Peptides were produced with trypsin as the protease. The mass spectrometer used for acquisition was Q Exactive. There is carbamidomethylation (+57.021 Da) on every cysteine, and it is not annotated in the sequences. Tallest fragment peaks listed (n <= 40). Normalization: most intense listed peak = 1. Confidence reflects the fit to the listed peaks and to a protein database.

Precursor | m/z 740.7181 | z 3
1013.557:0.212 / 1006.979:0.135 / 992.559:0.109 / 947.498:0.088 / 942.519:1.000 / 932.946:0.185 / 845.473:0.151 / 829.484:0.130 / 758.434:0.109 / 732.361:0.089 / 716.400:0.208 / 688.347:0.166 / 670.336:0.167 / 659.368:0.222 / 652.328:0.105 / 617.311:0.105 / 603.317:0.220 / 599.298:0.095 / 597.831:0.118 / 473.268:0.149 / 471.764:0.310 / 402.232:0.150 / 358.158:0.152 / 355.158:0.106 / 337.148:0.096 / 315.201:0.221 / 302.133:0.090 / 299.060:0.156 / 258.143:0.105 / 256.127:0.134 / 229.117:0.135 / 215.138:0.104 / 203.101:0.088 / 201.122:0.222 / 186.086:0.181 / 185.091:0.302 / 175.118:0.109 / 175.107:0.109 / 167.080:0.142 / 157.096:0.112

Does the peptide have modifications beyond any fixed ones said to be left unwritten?
None to report.

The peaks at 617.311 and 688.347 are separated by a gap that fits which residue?
With a residue mass of 71.037, alanine (A) matches the gap of 71.036.

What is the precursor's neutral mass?
2219.132 Da [(m/z − 1.00728) × 3].

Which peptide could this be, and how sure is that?
* TTAETLAPSSTFAPSVSVASPAK: 99%

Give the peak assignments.
a(2) at 175.107, b(2)-18 at 185.091, y(2)-17 at 201.122, b(2) at 203.101, int(TL) at 215.138, b(3)-18 at 256.127, int(SVA) at 258.143, int(TAE) at 302.133, y(3) at 315.201, y(4) at 402.232, y(10)^2+ at 471.764, y(5) at 473.268, b(6)-18 at 599.298, b(6) at 617.311, y(7) at 659.368, b(7)-18 at 670.336, b(7) at 688.347, y(8) at 758.434, y(9) at 845.473, y(10) at 942.519, y(11) at 1013.557

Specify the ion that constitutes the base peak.
mz=942.519; ion=y(10); description=the last 10 residues (PSVSVASPAK), charge 1+

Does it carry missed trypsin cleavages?
Missed sites: 0.